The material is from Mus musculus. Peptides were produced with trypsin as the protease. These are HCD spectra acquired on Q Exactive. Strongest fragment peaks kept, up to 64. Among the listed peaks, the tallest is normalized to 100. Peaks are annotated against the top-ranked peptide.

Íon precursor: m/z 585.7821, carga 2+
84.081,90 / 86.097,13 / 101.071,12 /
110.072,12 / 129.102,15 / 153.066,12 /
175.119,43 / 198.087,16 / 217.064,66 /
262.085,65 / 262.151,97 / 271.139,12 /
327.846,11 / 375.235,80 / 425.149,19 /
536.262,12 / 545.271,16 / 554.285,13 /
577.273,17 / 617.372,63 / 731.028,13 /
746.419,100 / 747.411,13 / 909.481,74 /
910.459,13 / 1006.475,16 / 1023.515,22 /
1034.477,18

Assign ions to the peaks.
746.419 is y5, 262.151 is y2, 375.235 is y3, 909.481 is y6, 262.085 is b2, 617.372 is y4, 175.119 is y1, 1023.515 is y7, 425.149 is b3, 577.273 is precursor-17(2+), 198.087 is b2-64, 86.097 is imm(L/I)

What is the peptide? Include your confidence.
M[Oxidation]NYEK[GG]LSR, 0.99